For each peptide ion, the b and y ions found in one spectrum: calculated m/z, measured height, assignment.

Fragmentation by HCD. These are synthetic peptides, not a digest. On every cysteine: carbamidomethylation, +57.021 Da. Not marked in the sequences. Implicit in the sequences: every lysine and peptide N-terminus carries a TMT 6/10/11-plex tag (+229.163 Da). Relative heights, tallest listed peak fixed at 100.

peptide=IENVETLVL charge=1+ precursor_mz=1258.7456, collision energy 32
m/z: 343.254, intensity: 28, annotation: b1
m/z: 472.297, intensity: 53, annotation: b2
m/z: 586.340, intensity: 58, annotation: b3
m/z: 685.408, intensity: 59, annotation: b4
m/z: 814.451, intensity: 100, annotation: b5
m/z: 915.498, intensity: 97, annotation: b6
m/z: 1028.583, intensity: 88, annotation: b7
m/z: 1127.651, intensity: 63, annotation: b8

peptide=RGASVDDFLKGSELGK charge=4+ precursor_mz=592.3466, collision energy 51
m/z: 193.639, intensity: 9, annotation: b1^2+
m/z: 222.150, intensity: 6, annotation: b2^2+
m/z: 257.669, intensity: 3, annotation: b3^2+
m/z: 301.185, intensity: 16, annotation: b4^2+
m/z: 350.719, intensity: 4, annotation: b5^2+
m/z: 376.276, intensity: 22, annotation: y1
m/z: 386.271, intensity: 24, annotation: b1
m/z: 408.232, intensity: 49, annotation: b6^2+
m/z: 433.297, intensity: 67, annotation: y2
m/z: 443.293, intensity: 8, annotation: b2
m/z: 465.746, intensity: 100, annotation: b7^2+
m/z: 514.330, intensity: 5, annotation: b3
m/z: 516.636, intensity: 1, annotation: b10^3+
m/z: 539.280, intensity: 6, annotation: b8^2+
m/z: 546.381, intensity: 25, annotation: y3
m/z: 588.871, intensity: 3, annotation: y7^2+
m/z: 595.822, intensity: 1, annotation: b9^2+
m/z: 601.362, intensity: 10, annotation: b4
m/z: 645.413, intensity: 1, annotation: y8^2+
m/z: 675.424, intensity: 7, annotation: y4
m/z: 700.430, intensity: 6, annotation: b5
m/z: 762.456, intensity: 7, annotation: y5
m/z: 815.457, intensity: 23, annotation: b6
m/z: 819.477, intensity: 15, annotation: y6
m/z: 930.484, intensity: 47, annotation: b7
m/z: 1077.553, intensity: 4, annotation: b8
m/z: 1190.637, intensity: 2, annotation: b9

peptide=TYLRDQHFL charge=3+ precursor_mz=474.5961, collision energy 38
m/z: 132.102, intensity: 5, annotation: y1
m/z: 279.170, intensity: 15, annotation: y2
m/z: 331.218, intensity: 11, annotation: b1
m/z: 382.237, intensity: 7, annotation: b4^2+
m/z: 416.229, intensity: 2, annotation: y3
m/z: 439.750, intensity: 100, annotation: b5^2+
m/z: 494.281, intensity: 19, annotation: b2
m/z: 503.780, intensity: 89, annotation: b6^2+
m/z: 572.309, intensity: 57, annotation: b7^2+
m/z: 607.365, intensity: 9, annotation: b3
m/z: 645.843, intensity: 2, annotation: b8^2+
m/z: 763.466, intensity: 1, annotation: b4
m/z: 878.493, intensity: 6, annotation: b5
m/z: 1006.552, intensity: 10, annotation: b6

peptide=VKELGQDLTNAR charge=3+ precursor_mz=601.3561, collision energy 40
m/z: 175.119, intensity: 44, annotation: y1
m/z: 246.156, intensity: 9, annotation: y2
m/z: 329.239, intensity: 17, annotation: b1
m/z: 343.752, intensity: 9, annotation: b2^2+
m/z: 360.199, intensity: 6, annotation: y3
m/z: 408.273, intensity: 44, annotation: b3^2+
m/z: 461.247, intensity: 10, annotation: y4
m/z: 464.815, intensity: 18, annotation: b4^2+
m/z: 493.326, intensity: 13, annotation: b5^2+
m/z: 557.355, intensity: 14, annotation: b6^2+
m/z: 574.331, intensity: 61, annotation: y5
m/z: 614.869, intensity: 100, annotation: b7^2+
m/z: 671.411, intensity: 11, annotation: b8^2+
m/z: 689.358, intensity: 11, annotation: y6
m/z: 721.935, intensity: 6, annotation: b9^2+
m/z: 737.415, intensity: 12, annotation: y11^2+
m/z: 778.956, intensity: 5, annotation: b10^2+
m/z: 814.475, intensity: 9, annotation: b11^2+
m/z: 817.416, intensity: 5, annotation: y7
m/z: 874.438, intensity: 22, annotation: y8
m/z: 928.623, intensity: 2, annotation: b4
m/z: 985.645, intensity: 2, annotation: b5
m/z: 987.522, intensity: 15, annotation: y9
m/z: 1116.564, intensity: 8, annotation: y10
m/z: 1228.730, intensity: 2, annotation: b7
m/z: 1473.822, intensity: 3, annotation: y11

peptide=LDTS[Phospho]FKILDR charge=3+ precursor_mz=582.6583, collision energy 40
m/z: 175.119, intensity: 100, annotation: y1
m/z: 290.146, intensity: 6, annotation: y2
m/z: 343.254, intensity: 13, annotation: b1
m/z: 403.230, intensity: 7, annotation: y3
m/z: 437.290, intensity: 5, annotation: y5^2+
m/z: 458.281, intensity: 38, annotation: b2
m/z: 510.824, intensity: 14, annotation: y6^2+
m/z: 516.314, intensity: 7, annotation: y4
m/z: 559.329, intensity: 4, annotation: b3
m/z: 615.830, intensity: 3, annotation: b6^2+
m/z: 672.372, intensity: 2, annotation: b7^2+
m/z: 786.428, intensity: 1, annotation: b9^2+